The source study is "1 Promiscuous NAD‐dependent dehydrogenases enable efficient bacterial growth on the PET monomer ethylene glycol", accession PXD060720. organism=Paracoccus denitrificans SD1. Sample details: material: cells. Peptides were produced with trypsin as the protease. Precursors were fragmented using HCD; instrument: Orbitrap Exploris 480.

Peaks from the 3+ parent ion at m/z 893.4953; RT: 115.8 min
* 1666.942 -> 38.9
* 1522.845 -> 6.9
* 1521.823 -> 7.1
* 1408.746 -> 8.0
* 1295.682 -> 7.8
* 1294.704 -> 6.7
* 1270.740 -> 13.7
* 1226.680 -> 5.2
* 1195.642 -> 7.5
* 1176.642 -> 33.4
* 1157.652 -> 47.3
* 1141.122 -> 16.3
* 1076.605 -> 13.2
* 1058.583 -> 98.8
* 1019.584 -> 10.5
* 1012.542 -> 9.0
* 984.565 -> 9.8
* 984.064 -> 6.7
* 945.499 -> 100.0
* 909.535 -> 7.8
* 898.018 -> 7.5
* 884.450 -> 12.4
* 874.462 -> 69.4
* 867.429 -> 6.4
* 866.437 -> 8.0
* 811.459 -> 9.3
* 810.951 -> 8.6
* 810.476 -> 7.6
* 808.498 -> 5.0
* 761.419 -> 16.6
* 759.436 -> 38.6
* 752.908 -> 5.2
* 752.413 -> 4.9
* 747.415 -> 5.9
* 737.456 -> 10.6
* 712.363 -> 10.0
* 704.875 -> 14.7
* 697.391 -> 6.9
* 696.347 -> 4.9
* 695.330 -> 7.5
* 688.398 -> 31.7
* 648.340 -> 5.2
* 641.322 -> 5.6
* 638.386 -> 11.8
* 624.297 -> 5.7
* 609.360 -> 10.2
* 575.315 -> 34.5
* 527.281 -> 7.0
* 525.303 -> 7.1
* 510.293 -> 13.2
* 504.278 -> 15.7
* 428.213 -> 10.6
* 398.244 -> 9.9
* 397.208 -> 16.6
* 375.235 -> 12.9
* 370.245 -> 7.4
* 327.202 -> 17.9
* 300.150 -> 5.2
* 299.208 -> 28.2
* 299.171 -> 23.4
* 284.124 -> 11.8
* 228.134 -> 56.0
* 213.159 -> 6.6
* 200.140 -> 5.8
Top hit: VGAVAENATAKPGELLVLADALAESLR
Reliability: confident
Mass error: -0.4 ppm; Source protein: Isoleucine--tRNA ligase (ileS, A1B835); Position in protein: 284-310; Observed mass: 2677.464 Da; Residues whose order the peaks leave open: V1-A3, T9-A10, P12-L15, S25-R27
Fragment ions:
* 1666.942 -> 38.9 y16
* 1522.845 -> 6.9 ?
* 1521.823 -> 7.1 b16
* 1408.746 -> 8.0 b15
* 1295.682 -> 7.8 ?
* 1294.704 -> 6.7 ?
* 1270.740 -> 13.7 y12
* 1226.680 -> 5.2 ?
* 1195.642 -> 7.5 ?
* 1176.642 -> 33.4 y23^2+
* 1157.652 -> 47.3 y11
* 1141.122 -> 16.3 y22^2+
* 1076.605 -> 13.2 y21^2+
* 1058.583 -> 98.8 y10
* 1019.584 -> 10.5 y20^2+
* 1012.542 -> 9.0 b11
* 984.565 -> 9.8 y19^2+ isotope
* 984.064 -> 6.7 y19^2+
* 945.499 -> 100.0 y9
* 909.535 -> 7.8 ?
* 898.018 -> 7.5 y17^2+
* 884.450 -> 12.4 b10
* 874.462 -> 69.4 y8
* 867.429 -> 6.4 ?
* 866.437 -> 8.0 b10-H2O
* 811.459 -> 9.3 b17^2+ isotope
* 810.951 -> 8.6 b17^2+
* 810.476 -> 7.6 ?
* 808.498 -> 5.0 ?
* 761.419 -> 16.6 b16^2+
* 759.436 -> 38.6 y7
* 752.908 -> 5.2 b16-NH3^2+
* 752.413 -> 4.9 b16-H2O^2+
* 747.415 -> 5.9 ?
* 737.456 -> 10.6 ?
* 712.363 -> 10.0 b8
* 704.875 -> 14.7 b15^2+
* 697.391 -> 6.9 ?
* 696.347 -> 4.9 ?
* 695.330 -> 7.5 b8-NH3
* 688.398 -> 31.7 y6
* 648.340 -> 5.2 ?
* 641.322 -> 5.6 b7
* 638.386 -> 11.8 ?
* 624.297 -> 5.7 b7-NH3
* 609.360 -> 10.2 PGELLV internal
* 575.315 -> 34.5 y5
* 527.281 -> 7.0 b6
* 525.303 -> 7.1 ?
* 510.293 -> 13.2 PGELL internal
* 504.278 -> 15.7 y4
* 428.213 -> 10.6 ?
* 398.244 -> 9.9 b5
* 397.208 -> 16.6 PGEL internal
* 375.235 -> 12.9 y3
* 370.245 -> 7.4 a5
* 327.202 -> 17.9 b4
* 300.150 -> 5.2 ?
* 299.208 -> 28.2 a4
* 299.171 -> 23.4 GAVA internal
* 284.124 -> 11.8 PGE internal
* 228.134 -> 56.0 b3
* 213.159 -> 6.6 LV internal
* 200.140 -> 5.8 a3